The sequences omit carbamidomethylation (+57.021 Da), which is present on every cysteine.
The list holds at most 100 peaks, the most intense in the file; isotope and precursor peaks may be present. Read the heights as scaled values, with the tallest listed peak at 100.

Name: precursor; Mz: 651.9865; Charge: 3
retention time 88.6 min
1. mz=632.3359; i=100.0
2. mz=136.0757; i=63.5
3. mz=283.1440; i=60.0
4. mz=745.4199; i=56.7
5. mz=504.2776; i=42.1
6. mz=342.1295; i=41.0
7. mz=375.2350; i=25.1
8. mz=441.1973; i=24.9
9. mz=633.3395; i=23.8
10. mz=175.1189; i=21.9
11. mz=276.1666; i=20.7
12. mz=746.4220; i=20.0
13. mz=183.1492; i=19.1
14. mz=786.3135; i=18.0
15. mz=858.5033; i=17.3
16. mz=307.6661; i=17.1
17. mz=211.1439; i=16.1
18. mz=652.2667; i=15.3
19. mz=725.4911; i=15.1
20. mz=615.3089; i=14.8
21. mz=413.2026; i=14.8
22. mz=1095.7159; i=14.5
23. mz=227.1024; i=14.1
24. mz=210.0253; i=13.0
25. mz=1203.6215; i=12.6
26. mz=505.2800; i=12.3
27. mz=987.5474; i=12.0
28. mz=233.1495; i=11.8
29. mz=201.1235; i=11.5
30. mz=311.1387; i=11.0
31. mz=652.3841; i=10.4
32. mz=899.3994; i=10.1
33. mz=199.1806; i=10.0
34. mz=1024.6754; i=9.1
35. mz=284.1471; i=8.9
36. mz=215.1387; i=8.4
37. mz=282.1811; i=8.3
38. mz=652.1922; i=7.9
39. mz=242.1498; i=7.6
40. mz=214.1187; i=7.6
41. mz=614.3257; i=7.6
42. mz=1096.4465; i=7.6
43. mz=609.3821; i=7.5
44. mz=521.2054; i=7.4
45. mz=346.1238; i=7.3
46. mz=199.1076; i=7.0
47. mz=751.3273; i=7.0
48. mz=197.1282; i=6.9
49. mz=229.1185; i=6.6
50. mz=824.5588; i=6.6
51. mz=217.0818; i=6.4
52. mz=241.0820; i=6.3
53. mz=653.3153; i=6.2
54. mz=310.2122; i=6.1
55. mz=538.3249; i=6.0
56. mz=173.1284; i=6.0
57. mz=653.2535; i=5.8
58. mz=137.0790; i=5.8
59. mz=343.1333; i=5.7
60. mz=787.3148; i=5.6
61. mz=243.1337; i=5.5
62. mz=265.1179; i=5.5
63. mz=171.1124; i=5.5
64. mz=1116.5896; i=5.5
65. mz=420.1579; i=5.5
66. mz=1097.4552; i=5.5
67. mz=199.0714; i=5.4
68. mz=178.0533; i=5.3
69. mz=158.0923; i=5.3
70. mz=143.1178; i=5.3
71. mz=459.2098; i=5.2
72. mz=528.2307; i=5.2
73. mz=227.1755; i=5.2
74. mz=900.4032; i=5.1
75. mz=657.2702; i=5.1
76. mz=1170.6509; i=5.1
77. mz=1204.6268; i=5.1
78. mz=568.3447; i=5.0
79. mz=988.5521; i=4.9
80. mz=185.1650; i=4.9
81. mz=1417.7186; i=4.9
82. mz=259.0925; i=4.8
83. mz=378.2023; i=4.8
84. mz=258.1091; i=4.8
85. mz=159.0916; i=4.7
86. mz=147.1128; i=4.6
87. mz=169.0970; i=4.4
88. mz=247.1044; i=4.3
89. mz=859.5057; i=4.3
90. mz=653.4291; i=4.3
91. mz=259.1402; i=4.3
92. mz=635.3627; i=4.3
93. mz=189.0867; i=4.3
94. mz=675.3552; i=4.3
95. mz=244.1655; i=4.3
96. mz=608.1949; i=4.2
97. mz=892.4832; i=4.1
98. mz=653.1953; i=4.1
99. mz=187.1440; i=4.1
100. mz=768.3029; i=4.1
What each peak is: 136.0757 (Imm-Y) | 137.0790 (Imm-Y isotope) | 158.0923 (y1-NH3) | 173.1284 (int. VT-CO) | 175.1189 (y1) | 189.0867 (int. SE-CO) | 199.0714 (int. SE-H2O) | 199.1076 (int. PE-CO) | 199.1806 (int. LI-CO) | 201.1235 (int. VT) | 215.1387 (int. EL-CO) | 217.0818 (int. SE) | 227.1024 (int. PE) | 227.1755 (int. LI) | 229.1185 (int. EV) | 241.0820 (int. EE-H2O) | 242.1498 (int. IQ) | 243.1337 (int. EL) | 258.1091 (int. QE) | 259.0925 (int. EE) | 259.1402 (y2-NH3) | 276.1666 (y2) | 283.1440 (a2) | 284.1471 (a2 isotope) | 307.6661 (y5-H2O++) | 311.1387 (b2) | 342.1295 (int. PED) | 343.1333 (int. PED isotope) | 346.1238 (int. SEE) | 375.2350 (y3) | 441.1973 (int. PEDV) | 459.2098 (int. SEEL) | 504.2776 (y4) | 505.2800 (y4 isotope) | 528.2307 (int. PEDVS) | 614.3257 (y5-H2O) | 615.3089 (y5-NH3) | 632.3359 (y5) | 633.3395 (y5 isotope) | 657.2702 (int. PEDVSE) | 745.4199 (y6) | 746.4220 (y6 isotope) | 751.3273 (b6) | 858.5033 (y7) | 859.5057 (y7 isotope) | 987.5474 (y8) | 988.5521 (y8 isotope) | 1096.4465 (b9) | 1097.4552 (b9 isotope) | 1116.5896 (y9) | 1203.6215 (y10) | 1204.6268 (y10 isotope) | 1417.7186 (y12)
Rank 1: FYPEDVSEELIQEVTR - 0.99
Elemental formula: C87H132N20O31; Bonds covered: 12 of 15; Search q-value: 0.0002; Source protein: FERM domain-containing protein (PLOB_00032309, A0ABN8NYM4); Position in protein: 84-99; Organism: Porites lobata; Neutral mass: 1952.938 Da; Order taken from the database: F1-Y2, P3-E4, D5-V6

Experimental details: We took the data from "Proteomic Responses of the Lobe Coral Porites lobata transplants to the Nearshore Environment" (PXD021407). Sample organism: Porites lobata. Experimental condition: material: coral fragment; extract: host S9 post-mitochondrial protein fraction, tryptic digest. Digest: trypsin. Fragmentation was carried out by HCD, with Q Exactive as the instrument.